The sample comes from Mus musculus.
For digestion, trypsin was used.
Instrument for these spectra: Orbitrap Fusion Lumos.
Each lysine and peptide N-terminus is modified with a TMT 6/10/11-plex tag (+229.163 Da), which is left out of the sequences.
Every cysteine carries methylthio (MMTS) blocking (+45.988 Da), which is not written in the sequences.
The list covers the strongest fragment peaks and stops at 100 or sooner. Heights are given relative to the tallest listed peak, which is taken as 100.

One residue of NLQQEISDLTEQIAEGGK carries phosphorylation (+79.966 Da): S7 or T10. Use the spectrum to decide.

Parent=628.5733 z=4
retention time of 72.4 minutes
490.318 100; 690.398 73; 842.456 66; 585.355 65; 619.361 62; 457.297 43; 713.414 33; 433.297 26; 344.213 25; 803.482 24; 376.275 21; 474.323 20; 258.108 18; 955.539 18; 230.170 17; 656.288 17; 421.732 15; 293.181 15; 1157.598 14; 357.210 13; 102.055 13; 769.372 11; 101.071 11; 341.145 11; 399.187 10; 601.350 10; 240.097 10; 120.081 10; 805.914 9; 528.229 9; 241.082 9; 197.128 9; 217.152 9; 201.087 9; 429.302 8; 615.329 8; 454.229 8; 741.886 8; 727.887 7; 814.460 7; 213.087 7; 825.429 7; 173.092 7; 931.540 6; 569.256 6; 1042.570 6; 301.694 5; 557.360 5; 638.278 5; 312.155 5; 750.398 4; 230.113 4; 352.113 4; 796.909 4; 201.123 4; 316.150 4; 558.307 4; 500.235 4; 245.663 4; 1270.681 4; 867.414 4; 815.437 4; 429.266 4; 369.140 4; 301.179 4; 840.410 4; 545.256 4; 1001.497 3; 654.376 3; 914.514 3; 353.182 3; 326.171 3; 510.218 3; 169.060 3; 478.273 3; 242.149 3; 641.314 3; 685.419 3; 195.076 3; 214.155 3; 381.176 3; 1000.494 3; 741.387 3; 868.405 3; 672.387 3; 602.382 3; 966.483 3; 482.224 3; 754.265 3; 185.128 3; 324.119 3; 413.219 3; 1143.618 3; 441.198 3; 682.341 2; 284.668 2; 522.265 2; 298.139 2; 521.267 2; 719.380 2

The signal assigned to b8 at 1157.598 and b9 at 1270.681 is compatible with T10 and not with S7. The location is T10: NLQQEISDLT[+79.9663]EQIAEGGK.

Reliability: confident, 98%
Peak assignments:
490.318	y3
690.398	y5
842.456	b5
585.355	b3
619.361	y4
457.297	b2
713.414	b4
433.297	y2
344.213	b1
803.482	y6
376.275	y1
258.108	int(QE)
955.539	b6
230.170	whole tag
1157.598	b8
102.055	immonium E
101.071	immonium Q
601.350	y4-H2O
240.097	int(QE-H2O)
217.152	y2++
201.087	int(AE)
429.302	a2
814.460	a5
825.429	b5-NH3
173.092	int(AE-CO)
931.540	y7
1042.570	b7
557.360	a3
230.113	int(QE-CO)
201.123	int(IS)
316.150	int(ISD)
245.663	y3++
1270.681	b9
301.179	y4-H2O++
914.514	y7-NH3
242.149	int(LQ)
685.419	a4
214.155	int(LQ-CO)
672.387	y5-H2O
185.128	int(IA)
1143.618	y9-H3PO4
298.139	int(ISD-H2O)